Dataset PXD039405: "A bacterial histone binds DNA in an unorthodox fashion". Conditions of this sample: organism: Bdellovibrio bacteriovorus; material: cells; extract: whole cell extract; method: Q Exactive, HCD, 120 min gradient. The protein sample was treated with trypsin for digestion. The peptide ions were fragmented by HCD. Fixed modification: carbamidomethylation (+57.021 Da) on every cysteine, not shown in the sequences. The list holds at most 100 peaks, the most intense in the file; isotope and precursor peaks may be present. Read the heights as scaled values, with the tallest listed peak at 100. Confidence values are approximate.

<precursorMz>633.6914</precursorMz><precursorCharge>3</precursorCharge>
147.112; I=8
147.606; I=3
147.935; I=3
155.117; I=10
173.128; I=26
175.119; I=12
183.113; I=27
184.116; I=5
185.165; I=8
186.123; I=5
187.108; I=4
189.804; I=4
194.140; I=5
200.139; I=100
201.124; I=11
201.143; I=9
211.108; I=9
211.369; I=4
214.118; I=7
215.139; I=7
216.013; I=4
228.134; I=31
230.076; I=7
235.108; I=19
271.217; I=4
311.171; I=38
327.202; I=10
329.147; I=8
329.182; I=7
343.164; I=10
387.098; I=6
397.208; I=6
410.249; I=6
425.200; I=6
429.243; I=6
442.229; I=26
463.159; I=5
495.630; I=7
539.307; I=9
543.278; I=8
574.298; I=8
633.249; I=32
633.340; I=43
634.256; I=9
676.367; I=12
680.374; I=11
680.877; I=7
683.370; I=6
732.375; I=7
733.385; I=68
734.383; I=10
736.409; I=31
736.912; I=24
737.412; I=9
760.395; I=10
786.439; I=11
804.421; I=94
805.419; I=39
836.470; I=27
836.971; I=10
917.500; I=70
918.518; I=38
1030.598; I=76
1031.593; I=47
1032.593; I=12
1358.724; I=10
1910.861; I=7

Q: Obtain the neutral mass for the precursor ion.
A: With 1.00728 as the proton mass, (m/z − 1.00728) × 3 = 1898.052 Da.

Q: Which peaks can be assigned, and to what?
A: 175.119 y1 +R, 539.307 y4 +QHV, 676.367 y5 +H, 733.385 y6 +G, 804.421 y7 +A, 917.500 y8 +I, 1030.598 y9 +L, 1358.724 y12 +DNV, 736.409 y13 2+ +L, 836.470 y15 2+ +TV, 228.134 b2 +NL, 329.182 b3 +T, 211.108 b2-NH3, 311.171 b3-H2O, 200.139 a2, 173.128 internal-TV-CO, 183.113 internal-TV-H2O, 186.123 internal-NV-CO, 201.124 internal-TV, 214.118 internal-NV, 215.139 internal-LT, 230.076 internal-DN, 327.202 internal-NVL, 329.147 internal-DNV, 343.164 internal-LDN, 442.229 internal-VLDN, 184.116 internal-TV-H2O M+1, 201.143 a2 M+1, 734.383 y6 M+1, 736.912 y13 2+ M+1, 737.412 y13 2+ M+2, 805.419 y7 M+1, 836.971 y15 2+ M+1, 1031.593 y9 M+1, 1032.593 y9 M+2

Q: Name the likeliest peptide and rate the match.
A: NLTVLDNVLIAGHQHVR
How sure: firm

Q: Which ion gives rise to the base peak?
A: You are looking at a2 at m/z 200.139, which corresponds to the first 2 residues (NL), charge 1+, minus CO.

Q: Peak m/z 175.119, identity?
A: m/z 175.119 corresponds to y1, i.e. the last residue (R), charge 1+.

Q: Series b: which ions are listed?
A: b2 and b3.

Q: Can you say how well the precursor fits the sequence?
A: With a calculated m/z of 633.6902, the error comes to +2.0 ppm.